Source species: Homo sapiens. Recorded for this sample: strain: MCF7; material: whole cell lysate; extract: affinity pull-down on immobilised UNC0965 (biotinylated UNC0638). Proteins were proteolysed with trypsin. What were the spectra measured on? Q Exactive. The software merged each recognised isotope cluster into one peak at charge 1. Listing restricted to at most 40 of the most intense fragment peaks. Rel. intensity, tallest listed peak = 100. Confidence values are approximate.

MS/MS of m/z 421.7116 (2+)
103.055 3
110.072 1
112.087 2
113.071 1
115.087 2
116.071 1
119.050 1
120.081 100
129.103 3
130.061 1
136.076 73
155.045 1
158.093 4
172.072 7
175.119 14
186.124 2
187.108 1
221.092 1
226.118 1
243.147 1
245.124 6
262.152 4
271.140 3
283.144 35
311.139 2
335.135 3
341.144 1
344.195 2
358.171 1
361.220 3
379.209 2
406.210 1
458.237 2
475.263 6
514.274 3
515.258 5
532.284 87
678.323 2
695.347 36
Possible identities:
- FYGNVSR, 0.99
Explained intensity: 94%; Source protein: Histone-lysine N-methyltransferase EHMT1 (EHMT1, Q9H9B1); Position in protein: 1191-1197; Observed mass: 841.409 Da
Peak identities: 175.119 (y1+) | 262.152 (y2+) | 361.220 (y3+) | 475.263 (y4+) | 532.284 (y5+) | 695.347 (y6+) | 311.139 (b2+) | 158.093 (y1-NH3+) | 245.124 (y2-NH3+) | 344.195 (y3-NH3+) | 458.237 (y4-NH3+) | 514.274 (y5-H2O+) | 515.258 (y5-NH3+) | 678.323 (y6-NH3+) | 283.144 (a2+) | 172.072 (int GN) | 187.108 (int VS) | 221.092 (int YG) | 271.140 (int GNV) | 335.135 (int YGN) | 358.171 (int GNVS) | 112.087 (immonium R-NH3) | 120.081 (immonium F) | 136.076 (immonium Y)